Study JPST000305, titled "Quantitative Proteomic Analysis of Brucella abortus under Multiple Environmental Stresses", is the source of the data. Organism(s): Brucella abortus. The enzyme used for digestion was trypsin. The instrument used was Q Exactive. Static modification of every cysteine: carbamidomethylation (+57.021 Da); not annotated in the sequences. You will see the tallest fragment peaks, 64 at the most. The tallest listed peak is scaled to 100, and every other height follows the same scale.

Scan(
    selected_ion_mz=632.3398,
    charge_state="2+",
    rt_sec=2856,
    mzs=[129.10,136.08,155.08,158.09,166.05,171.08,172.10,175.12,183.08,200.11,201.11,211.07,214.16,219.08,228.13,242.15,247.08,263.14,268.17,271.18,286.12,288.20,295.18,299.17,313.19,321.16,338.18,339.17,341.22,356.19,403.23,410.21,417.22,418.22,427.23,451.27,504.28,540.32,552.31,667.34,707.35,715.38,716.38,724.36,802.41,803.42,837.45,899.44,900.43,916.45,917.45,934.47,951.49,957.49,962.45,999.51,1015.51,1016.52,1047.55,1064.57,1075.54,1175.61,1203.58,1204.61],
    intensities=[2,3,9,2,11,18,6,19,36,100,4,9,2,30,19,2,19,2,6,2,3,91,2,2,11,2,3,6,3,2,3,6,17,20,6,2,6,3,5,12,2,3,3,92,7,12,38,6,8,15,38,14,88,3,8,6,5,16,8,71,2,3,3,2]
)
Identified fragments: y1 175.12, y2 288.20, y3 403.23, y4 504.28, y5 667.34, y6 724.36, y7 837.45, y8 951.49, y9 1064.57, b2 200.11, b3 313.19, b4 427.23, b5 540.32, y1-NH3 158.09, y2-NH3 271.18, y8-NH3 934.47, y9-NH3 1047.55, y10-NH3 1175.61, b2-NH3 183.08, b3-H2O 295.18, b4-NH3 410.21, internal-QI-CO 214.16, internal-IN 228.13, internal-QI 242.15, internal-INL 341.22, internal-QIN 356.19, Imm-Y 136.08
Peptide: AQINLGYTDIR (0.99)
Modified residues: none
Chemical formula: C55H90N16O18
Mass error: +2.5 ppm
Explained intensity: 67%
Cleavages seen: 9 of 10
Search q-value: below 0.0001
Observed mass: 1262.665 Da
Order taken from the database: A1-Q2